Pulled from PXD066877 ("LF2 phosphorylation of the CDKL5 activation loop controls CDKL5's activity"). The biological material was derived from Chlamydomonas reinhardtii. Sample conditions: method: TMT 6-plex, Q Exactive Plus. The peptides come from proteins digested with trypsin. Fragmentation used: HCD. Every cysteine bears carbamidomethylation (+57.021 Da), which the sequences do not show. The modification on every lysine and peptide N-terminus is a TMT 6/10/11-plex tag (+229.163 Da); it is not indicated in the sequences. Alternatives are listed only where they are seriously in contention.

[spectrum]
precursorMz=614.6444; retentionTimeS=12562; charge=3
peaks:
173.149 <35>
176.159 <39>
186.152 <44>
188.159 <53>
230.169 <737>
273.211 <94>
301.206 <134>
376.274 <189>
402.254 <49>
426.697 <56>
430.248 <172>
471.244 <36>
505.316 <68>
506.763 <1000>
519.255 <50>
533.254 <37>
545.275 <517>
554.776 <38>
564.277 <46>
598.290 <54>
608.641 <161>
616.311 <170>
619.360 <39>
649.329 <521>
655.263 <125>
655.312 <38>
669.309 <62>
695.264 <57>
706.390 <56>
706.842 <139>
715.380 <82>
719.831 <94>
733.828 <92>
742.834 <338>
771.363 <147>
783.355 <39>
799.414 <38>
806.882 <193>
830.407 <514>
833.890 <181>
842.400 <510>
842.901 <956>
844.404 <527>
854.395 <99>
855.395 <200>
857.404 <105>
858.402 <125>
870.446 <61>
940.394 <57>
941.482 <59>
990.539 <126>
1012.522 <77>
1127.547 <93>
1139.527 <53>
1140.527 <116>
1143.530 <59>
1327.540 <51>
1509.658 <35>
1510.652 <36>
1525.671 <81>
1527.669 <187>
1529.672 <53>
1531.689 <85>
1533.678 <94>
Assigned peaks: none made
Peptide call: no peptide assigned
Measured neutral mass: 1840.911 Da